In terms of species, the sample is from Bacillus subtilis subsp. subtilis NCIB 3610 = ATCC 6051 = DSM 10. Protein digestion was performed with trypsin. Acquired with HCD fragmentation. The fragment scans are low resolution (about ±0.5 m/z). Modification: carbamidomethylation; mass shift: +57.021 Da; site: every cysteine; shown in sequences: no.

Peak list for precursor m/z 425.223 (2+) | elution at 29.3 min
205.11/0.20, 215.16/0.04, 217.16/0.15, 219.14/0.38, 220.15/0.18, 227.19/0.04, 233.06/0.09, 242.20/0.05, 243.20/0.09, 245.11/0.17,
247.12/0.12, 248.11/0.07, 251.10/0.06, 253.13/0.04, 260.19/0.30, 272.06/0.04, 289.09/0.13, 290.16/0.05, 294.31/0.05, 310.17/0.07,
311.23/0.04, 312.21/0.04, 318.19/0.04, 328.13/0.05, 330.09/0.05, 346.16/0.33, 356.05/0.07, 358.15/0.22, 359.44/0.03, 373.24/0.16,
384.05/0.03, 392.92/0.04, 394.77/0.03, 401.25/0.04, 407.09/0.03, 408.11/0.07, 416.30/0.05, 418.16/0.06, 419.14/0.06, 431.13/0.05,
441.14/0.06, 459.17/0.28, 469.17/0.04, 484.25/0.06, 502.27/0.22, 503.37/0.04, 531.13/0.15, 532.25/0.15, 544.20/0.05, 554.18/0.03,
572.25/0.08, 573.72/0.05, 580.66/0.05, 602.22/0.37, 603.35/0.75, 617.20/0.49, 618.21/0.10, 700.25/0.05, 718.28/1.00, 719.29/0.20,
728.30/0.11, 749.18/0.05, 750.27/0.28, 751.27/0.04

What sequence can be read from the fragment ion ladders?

Precursor: m/z 425.223; charge: 2+; neutral mass: 848.431 Da.

y ladder, starting at 19.018 for water plus a proton, read from the C-terminus:
y2 260.19: +241.17 = a gap that could be K/Q + L/I
y3 373.24: +113.05 = L/I
y4 502.27: +129.03 = E
y5 617.20: +114.93 = D
y6 718.28: +101.08 = T
What is left from the last y ion to MH+: 131.16 = M

What the steps support is MTDEL[241.17]; they leave the rest open. L stands for leucine or isoleucine, which have the same mass.

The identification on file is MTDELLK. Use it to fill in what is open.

241.17 Da is LK, whose residues add up to 241.179.
The whole peptide comes to 848.431 Da, against 848.431 measured.

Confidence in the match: confident, 98%
Peak assignments: 718.28 -> y6, 617.20 -> y5, 260.19 -> y2, 459.17 -> b4-H2O, 502.27 -> y4, 205.11 -> a2, 719.29 -> y6 M+1, 373.24 -> y3, 618.21 -> y5 M+1, 233.06 -> b2, 572.25 -> b5-H2O, 484.25 -> y4-H2O, 242.20 -> y2-H2O, 330.09 -> b3-H2O, 503.37 -> y4 M+1